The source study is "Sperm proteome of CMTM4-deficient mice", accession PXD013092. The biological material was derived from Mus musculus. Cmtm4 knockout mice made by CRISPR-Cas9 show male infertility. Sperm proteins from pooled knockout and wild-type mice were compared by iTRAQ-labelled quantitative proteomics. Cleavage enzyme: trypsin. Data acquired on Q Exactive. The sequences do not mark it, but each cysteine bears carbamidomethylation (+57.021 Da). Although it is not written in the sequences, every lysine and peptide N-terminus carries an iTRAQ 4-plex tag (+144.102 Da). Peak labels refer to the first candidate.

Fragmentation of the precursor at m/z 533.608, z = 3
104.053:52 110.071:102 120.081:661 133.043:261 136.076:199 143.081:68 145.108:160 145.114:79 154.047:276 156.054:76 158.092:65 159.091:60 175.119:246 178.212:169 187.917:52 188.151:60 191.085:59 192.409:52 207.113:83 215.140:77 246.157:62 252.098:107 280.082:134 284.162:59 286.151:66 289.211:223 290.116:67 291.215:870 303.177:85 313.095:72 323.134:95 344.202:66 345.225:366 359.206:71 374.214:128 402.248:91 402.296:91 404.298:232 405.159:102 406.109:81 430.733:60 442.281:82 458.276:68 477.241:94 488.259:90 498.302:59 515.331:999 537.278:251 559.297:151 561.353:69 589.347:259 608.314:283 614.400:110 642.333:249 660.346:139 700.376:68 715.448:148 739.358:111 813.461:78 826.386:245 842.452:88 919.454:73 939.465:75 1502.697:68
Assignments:
- immonium M, 104.05
- immonium Y, 136.08
- whole tag, 145.11
- y(1)-17, 158.09
- y(1), 175.12
- a(1), 188.15
- y(2), 246.16
- y(3)-17, 286.15
- internal-SMA, 290.12
- y(3), 303.18
- b(3), 344.20
- y(4), 374.21
- b(5), 488.26
- y(5), 537.28
- b(6), 559.30
- y(6), 608.31
- b(7)-18, 642.33
- b(7), 660.35
- y(7), 739.36
- y(8), 826.39
- b(9)-18, 842.45
- y(9), 939.47
First choice: AGAGSATLSMAYAGAR
Estimated confidence: high
Elemental formula: C64[13C]3H111N20[15N]O22S
Calculated mass: 1597.8004 Da
Bond coverage: 12 of 15
Taxon: Mus musculus
Neutral mass: 1597.802 Da
Order taken from the database: A1-A3, G4-S5